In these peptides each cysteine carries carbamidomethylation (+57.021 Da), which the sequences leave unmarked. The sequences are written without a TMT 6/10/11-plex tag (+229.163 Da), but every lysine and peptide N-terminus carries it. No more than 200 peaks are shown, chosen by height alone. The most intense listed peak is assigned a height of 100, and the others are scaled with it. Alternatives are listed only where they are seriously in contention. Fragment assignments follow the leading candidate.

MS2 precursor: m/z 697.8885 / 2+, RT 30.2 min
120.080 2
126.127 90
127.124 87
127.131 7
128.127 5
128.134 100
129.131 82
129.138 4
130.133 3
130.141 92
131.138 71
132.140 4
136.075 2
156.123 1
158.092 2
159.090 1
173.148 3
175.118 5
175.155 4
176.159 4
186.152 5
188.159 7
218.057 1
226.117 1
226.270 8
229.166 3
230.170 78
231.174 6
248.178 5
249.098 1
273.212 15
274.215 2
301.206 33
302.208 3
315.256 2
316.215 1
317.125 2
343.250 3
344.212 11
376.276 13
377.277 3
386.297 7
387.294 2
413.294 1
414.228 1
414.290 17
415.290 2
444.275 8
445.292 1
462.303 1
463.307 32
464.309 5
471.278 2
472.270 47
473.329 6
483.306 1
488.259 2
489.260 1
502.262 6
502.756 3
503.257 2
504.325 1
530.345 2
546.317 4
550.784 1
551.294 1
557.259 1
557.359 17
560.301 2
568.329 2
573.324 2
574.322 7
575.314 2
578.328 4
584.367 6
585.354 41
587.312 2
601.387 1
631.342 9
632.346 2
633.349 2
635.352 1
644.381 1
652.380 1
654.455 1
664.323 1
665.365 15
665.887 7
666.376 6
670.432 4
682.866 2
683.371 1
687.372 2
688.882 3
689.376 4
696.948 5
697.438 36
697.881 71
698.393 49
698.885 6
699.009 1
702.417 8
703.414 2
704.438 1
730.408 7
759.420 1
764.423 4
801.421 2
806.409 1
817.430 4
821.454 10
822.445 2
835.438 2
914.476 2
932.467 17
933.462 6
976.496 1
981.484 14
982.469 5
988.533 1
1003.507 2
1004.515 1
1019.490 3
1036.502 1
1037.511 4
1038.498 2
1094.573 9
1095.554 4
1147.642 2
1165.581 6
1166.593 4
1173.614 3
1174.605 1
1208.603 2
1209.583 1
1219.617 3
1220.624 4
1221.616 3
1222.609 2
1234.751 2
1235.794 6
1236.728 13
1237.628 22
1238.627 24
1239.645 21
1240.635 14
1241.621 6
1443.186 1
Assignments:
- y1, 376.276
- y2, 463.307
- y3, 578.328
- y4, 665.365
- y6, 821.454
- y7, 981.484
- y8, 1094.573
- b1, 301.206
- b2, 414.290
- b3, 574.322
- b4, 631.342
- b5, 730.408
- b7, 932.467
- b8, 1019.490
- y2-H2O, 445.292
- a1, 273.212
- a2, 386.297
- a5, 702.417
- parent-H2O^2, 688.882
- parent-NH3^2, 689.376
- internal CGV, 317.125
- whole tag, 230.170
- reporter ion, 126.127
- reporter ion, 127.124
- reporter ion, 127.131
- reporter ion, 128.127
- reporter ion, 128.134
- reporter ion, 129.131
- reporter ion, 129.138
- reporter ion, 130.133
- reporter ion, 130.141
- reporter ion, 131.138
- reporter ion M+1, 132.140
- whole tag M+1, 231.174
- a1 M+1, 274.215
- b1 M+1, 302.208
- y1 M+1, 377.277
- b2 M+1, 415.290
- y2 M+1, 464.309
- b4 M+1, 632.346
- a5 M+1, 703.414
- b7 M+1, 933.462
Best candidate: AICGVSDSK, confident, 99%
Formula: C53[13C]8H105N13[15N]2O19S
Calculated monoisotopic mass: 1393.7641 Da
Precursor mass error: -1.2 ppm
Share of listed intensity explained: 59%
Bonds covered: 8 of 8
From protein: Histidine--tRNA ligase, cytoplasmic (HARS1, P12081)
Order not shown by the fragments: none

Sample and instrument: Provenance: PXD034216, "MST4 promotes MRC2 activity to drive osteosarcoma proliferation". Taxon: Homo sapiens. Sample conditions: strain: SaOS-2; material: osteosarcoma cells; tmt mix: MST4 overexpression and empty vector control, three replicates each. Digestion enzyme: trypsin. Instrument: Orbitrap Fusion; fragmentation: HCD.